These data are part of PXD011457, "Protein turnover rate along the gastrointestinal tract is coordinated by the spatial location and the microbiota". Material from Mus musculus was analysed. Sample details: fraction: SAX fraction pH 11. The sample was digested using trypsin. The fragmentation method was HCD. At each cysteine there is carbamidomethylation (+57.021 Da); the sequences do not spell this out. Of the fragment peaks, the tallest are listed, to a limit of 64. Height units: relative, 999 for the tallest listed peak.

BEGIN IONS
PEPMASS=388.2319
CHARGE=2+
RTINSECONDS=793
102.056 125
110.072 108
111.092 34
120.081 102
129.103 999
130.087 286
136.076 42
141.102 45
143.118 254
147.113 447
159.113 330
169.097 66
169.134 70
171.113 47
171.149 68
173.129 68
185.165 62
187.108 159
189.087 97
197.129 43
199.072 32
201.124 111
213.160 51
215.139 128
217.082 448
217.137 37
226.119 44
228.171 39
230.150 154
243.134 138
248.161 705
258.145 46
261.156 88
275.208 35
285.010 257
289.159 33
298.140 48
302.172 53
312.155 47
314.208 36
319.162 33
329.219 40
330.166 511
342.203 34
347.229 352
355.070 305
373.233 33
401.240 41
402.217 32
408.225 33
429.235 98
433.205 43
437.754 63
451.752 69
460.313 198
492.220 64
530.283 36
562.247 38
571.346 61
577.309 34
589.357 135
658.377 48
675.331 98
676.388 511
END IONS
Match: VSEIVTK (secure)
Mods: none
Precursor mass error: +0.7 ppm
Bonds covered: 6 of 6
Source protein: Heat shock 70 kDa protein 4L (Hspa4l, P48722)
Organism: Mus musculus
Stretches of unproven order: none
Marked peaks:
m/z 102.06: imm E
m/z 129.10: y1-H2O
m/z 130.09: y1-NH3
m/z 147.11: y1
m/z 159.11: a2
m/z 169.10: b2-H2O
m/z 173.13: internal VT-CO
m/z 185.17: internal IV-CO
m/z 187.11: b2
m/z 189.09: internal SE-CO
m/z 199.07: internal SE-H2O
m/z 201.12: internal VT
m/z 213.16: internal IV
m/z 215.14: internal EI-CO
m/z 217.08: internal SE
m/z 230.15: y2-H2O
m/z 243.13: internal EI
m/z 248.16: y2
m/z 298.14: b3-H2O
m/z 312.16: internal SEI-H2O
m/z 314.21: internal IVT
m/z 329.22: y3-H2O
m/z 330.17: internal SEI
m/z 342.20: internal EIV
m/z 347.23: y3
m/z 401.24: a4
m/z 429.24: b4
m/z 460.31: y4
m/z 571.35: y5-H2O
m/z 589.36: y5
m/z 658.38: y6-H2O
m/z 676.39: y6